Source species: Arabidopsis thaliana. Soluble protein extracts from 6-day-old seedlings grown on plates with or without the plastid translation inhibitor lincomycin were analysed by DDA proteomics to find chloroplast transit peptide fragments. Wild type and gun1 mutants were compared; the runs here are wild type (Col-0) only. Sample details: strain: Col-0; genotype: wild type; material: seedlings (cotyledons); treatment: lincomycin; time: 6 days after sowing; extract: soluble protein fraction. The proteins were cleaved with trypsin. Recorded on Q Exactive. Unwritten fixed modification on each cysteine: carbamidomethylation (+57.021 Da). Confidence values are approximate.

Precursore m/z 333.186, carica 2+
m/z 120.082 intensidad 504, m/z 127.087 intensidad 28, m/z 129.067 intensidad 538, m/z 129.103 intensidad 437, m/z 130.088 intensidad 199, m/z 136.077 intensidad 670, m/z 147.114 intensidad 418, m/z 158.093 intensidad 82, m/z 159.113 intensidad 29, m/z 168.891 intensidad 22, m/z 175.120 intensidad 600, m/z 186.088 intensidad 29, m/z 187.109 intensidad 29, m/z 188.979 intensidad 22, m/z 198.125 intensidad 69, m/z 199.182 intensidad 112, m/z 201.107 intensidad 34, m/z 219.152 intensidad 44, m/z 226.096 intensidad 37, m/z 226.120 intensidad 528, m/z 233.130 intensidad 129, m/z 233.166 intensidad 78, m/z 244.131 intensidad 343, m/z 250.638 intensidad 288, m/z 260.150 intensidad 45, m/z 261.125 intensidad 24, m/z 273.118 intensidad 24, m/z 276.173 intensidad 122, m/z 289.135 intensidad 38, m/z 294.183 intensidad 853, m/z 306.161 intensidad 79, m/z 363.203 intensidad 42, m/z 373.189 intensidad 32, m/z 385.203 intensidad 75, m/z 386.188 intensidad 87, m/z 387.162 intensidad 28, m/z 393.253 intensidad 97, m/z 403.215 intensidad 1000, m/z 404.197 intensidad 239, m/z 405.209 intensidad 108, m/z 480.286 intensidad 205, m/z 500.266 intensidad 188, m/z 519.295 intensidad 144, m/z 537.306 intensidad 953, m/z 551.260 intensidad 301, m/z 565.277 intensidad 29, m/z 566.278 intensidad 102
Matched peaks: 147.114 is y1 +K; 294.183 is y2 +F; 393.253 is y3 +V; 480.286 is y4 +S; 537.306 is y5 +G; 129.067 is b2 +GA; 186.088 is b3 +G; 273.118 is b4 +S; 129.103 is y1-H2O; 130.088 is y1-NH3; 276.173 is y2-H2O; 519.295 is y5-H2O; 260.150 is y5-H2O²⁺; 158.093 is a3; 159.113 is SV-CO internal; 187.109 is SV internal; 226.120 is GSV-H2O internal; 244.131 is GSV internal; 120.082 is imm(F)
Putative peptide: GAGSVFK (0.99)
PTMs: none; Bonds covered: 5 of 6; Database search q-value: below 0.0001; Measured neutral mass: 664.357 Da; Stretches of unproven order: G1-A2